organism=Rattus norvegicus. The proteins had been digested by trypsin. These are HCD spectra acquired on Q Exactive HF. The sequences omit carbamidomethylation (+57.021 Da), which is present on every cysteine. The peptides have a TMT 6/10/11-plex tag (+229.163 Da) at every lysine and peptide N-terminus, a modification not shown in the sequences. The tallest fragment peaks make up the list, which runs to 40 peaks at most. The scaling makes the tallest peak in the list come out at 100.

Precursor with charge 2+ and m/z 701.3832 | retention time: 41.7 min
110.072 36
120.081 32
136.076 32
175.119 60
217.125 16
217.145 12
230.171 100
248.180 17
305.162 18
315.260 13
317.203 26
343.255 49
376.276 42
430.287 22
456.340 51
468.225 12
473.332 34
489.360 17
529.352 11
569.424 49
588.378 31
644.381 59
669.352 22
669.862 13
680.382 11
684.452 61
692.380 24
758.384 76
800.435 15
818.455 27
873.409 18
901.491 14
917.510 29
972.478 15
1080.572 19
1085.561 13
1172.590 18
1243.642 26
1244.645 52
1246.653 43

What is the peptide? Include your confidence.
SLVDSSVYFR - 99%

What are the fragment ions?
120.08 [imm F]; 136.08 [imm Y]; 175.12 [y1]; 230.17 [cleaved tag]; 305.16 [y2-NH3]; 317.20 [b1]; 430.29 [b2]; 468.23 [y3-NH3]; 529.35 [b3]; 644.38 [b4]; 692.38 [prec-H2O 2+]; 758.38 [y6]; 800.44 [b6-H2O]; 818.46 [b6]; 873.41 [y7]; 917.51 [b7]; 972.48 [y8]; 1080.57 [b8]; 1085.56 [y9]